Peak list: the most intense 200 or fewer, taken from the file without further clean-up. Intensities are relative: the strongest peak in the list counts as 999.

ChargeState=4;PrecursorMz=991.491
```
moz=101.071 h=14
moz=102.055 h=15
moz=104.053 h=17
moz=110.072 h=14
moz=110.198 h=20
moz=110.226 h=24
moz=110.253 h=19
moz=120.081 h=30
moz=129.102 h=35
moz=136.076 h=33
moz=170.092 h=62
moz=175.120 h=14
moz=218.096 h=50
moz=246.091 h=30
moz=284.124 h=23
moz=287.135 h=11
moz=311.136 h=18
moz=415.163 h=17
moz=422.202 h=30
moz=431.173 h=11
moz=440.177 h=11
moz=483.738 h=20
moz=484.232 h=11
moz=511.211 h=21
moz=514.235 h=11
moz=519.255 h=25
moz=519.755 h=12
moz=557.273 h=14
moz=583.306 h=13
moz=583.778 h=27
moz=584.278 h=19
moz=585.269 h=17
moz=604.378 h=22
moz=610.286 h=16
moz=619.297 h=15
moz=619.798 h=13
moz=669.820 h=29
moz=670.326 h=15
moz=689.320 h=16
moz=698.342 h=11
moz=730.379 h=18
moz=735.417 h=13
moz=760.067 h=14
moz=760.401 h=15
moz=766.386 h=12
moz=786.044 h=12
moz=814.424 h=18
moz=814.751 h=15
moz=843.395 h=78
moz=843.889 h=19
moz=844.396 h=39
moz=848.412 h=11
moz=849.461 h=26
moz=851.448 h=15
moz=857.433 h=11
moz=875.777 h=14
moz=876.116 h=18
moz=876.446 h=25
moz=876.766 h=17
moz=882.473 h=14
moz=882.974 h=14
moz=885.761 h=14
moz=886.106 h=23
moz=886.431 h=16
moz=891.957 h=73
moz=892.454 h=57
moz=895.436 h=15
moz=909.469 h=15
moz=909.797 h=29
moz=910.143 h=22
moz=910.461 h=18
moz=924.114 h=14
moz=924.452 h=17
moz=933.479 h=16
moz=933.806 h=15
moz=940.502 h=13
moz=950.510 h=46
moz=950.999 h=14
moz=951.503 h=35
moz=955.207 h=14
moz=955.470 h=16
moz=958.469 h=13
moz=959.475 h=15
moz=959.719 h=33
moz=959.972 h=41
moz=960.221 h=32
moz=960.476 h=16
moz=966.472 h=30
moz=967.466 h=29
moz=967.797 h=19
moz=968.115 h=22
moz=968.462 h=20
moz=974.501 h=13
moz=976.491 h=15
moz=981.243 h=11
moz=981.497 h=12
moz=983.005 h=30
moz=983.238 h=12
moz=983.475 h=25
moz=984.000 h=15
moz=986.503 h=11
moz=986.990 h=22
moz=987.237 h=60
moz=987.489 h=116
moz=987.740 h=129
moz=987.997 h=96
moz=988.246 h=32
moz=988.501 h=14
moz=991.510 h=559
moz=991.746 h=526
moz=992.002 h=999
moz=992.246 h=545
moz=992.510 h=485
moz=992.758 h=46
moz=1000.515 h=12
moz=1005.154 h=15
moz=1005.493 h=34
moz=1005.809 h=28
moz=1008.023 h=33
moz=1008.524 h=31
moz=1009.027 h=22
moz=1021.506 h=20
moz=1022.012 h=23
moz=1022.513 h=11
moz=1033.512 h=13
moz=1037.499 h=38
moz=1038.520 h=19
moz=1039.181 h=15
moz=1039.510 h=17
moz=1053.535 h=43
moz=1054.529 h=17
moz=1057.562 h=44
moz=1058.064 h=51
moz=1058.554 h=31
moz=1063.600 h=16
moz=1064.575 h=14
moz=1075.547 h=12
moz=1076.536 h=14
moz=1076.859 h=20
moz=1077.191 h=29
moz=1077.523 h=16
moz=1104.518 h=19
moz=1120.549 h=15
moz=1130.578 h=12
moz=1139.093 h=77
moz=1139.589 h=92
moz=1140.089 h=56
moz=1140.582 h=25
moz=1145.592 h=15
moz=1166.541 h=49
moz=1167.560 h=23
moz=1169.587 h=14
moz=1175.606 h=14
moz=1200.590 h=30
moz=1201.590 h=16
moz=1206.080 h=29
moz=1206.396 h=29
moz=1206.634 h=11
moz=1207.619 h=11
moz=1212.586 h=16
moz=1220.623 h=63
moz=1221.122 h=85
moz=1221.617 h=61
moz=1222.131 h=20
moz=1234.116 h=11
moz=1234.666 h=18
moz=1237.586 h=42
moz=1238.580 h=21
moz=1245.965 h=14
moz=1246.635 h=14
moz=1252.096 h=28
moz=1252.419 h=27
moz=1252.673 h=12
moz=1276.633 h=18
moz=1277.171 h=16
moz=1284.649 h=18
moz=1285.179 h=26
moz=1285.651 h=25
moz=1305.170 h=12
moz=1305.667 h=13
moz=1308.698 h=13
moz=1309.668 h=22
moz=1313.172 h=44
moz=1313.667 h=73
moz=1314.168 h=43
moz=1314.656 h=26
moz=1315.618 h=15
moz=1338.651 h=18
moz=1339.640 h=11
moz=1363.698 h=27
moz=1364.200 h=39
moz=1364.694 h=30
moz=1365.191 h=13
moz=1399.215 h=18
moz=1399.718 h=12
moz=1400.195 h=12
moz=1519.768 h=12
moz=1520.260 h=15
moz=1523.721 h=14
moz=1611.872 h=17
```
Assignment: [-17.0265]-QAQEAVREAAEATGQYYVNHRWLGGMLTNMSTIRK
Probability correct: 0.99
Chemical formula: C171H268N52O53S2 | Monoisotopic mass: 3961.9316 Da | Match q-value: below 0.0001 | From protein: Small ribosomal subunit protein uS2 (rpsB, B2UPX6) | Measured neutral mass: 3961.935 Da
Fragment annotation: 101.071 [Q immonium], 102.055 [E immonium], 104.053 [M immonium], 110.072 [H immonium], 129.102 [y1-H2O], 136.076 [Y immonium], 246.091 [int. GGM], 287.135 [int. TGQ], 311.136 [b3], 440.177 [b4], 483.738 [b9++], 511.211 [b5], 519.255 [b10++], 519.755 [b10++ M+1], 583.778 [b11++], 584.278 [b11++ M+1], 604.378 [y5], 610.286 [b6], 619.297 [b12++], 619.798 [b12++ M+1], 669.820 [b13++], 670.326 [b13++ M+1], 689.320 [b14-H2O++], 698.342 [b14++], 735.417 [y6], 766.386 [b7], 786.044 [b21+++], 849.461 [y7], 875.777 [y22+++], 876.116 [y22+++ M+1], 876.446 [y22+++ M+2], 882.473 [y15++], 882.974 [y15++ M+1], 885.761 [b23+++], 895.436 [b8], 909.469 [y23+++], 909.797 [y23+++ M+1], 933.479 [y8-NH3], 950.510 [y8], 950.999 [y16++], 966.472 [b9], 986.990 [p-H2O++++], 987.237 [p-NH3++++], 987.489 [p-NH3++++ M+1], 987.740 [p-NH3++++ M+2], 987.997 [p-NH3++++ M+3], 1005.154 [b27+++], 1005.493 [b27+++ M+1], 1008.023 [y17++], 1008.524 [y17++ M+1], 1009.027 [y17++ M+2], 1037.499 [b10], 1057.562 [y18++], 1058.064 [y18++ M+1], 1063.600 [y9], 1120.549 [b30+++], 1130.578 [y19-NH3++], 1139.093 [y19++], 1139.589 [y19++ M+1], 1140.089 [y19++ M+2], 1140.582 [y19++ M+3], 1166.541 [b11], 1220.623 [y20++], 1221.122 [y20++ M+1], 1221.617 [y20++ M+2], 1237.586 [b12], 1238.580 [b12 M+1], 1284.649 [y21++], 1308.698 [y12], 1313.172 [y22++], 1313.667 [y22++ M+1], 1314.168 [y22++ M+2], 1338.651 [b13], 1363.698 [y23++], 1364.200 [y23++ M+1], 1364.694 [y23++ M+2], 1365.191 [y23++ M+3], 1399.215 [y24++], 1399.718 [y24++ M+1], 1523.721 [b15]

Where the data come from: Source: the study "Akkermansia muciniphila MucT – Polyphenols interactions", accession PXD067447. Derived from Akkermansia muciniphila ATCC BAA-835. Conditions of this sample: strain: MucT (ATCC BAA-835); material: cells; medium: basal medium; treatment: vehicle control; time: 21 h. Proteolysis: trypsin. Instrument: Orbitrap Exploris 480, HCD.